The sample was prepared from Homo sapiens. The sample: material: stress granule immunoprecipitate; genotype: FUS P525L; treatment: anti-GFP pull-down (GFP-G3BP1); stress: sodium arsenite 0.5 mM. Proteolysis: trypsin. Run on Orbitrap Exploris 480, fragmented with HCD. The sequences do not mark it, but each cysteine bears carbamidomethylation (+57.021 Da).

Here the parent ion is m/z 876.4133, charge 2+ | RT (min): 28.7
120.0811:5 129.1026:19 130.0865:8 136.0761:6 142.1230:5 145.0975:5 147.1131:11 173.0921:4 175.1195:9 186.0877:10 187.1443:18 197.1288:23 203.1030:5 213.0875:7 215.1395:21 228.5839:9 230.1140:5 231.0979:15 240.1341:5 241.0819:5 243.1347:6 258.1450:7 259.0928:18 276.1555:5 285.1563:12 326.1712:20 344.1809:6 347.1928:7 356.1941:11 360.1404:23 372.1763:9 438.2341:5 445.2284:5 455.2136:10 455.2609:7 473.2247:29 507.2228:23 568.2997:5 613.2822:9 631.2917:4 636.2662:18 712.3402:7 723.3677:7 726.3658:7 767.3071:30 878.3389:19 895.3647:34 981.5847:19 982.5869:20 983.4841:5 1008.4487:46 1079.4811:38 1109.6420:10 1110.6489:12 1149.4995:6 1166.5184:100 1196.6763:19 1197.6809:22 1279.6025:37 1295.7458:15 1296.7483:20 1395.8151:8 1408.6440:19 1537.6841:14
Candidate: LTEELSALQMECAEK
Certainty: 99%
Modified residues: only the fixed ones
Precursor mass error: +0.2 ppm
Intensity explained: 71%
Bond coverage: 13 of 14
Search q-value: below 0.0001
Protein: Sodium channel and clathrin linker 1 (SCLT1, Q96NL6)
Residues: 397-411
Organism: Homo sapiens
Precursor neutral mass: 1750.812 Da
Order not shown by the fragments: L1-T2
Peak labels: 147.1131 y1+ +K | 276.1555 y2+ +E | 347.1928 y3+ +A | 507.2228 y4+ +C | 636.2662 y5+ +E | 767.3071 y6+ +M | 895.3647 y7+ +Q | 1008.4487 y8+ +L | 1079.4811 y9+ +A | 1166.5184 y10+ +S | 1279.6025 y11+ +L | 1408.6440 y12+ +E | 1537.6841 y13+ +E | 215.1395 b2+ +LT | 344.1809 b3+ +E | 473.2247 b4+ +E | 129.1026 y1-H2O+ | 130.0865 y1-NH3+ | 258.1450 y2-H2O+ | 878.3389 y7-NH3+ | 1149.4995 y10-NH3+ | 197.1288 b2-H2O+ | 326.1712 b3-H2O+ | 455.2136 b4-H2O+ | 568.2997 b5-H2O+ | 726.3658 b7-H2O+ | 187.1443 a2+ | 445.2284 a4+ | 203.1030 internal TE-CO | 213.0875 internal TE-H2O | 231.0979 internal TE | 241.0819 internal EE-H2O | 243.1347 internal EL | 259.0928 internal EE | 360.1404 internal TEE | 372.1763 internal EEL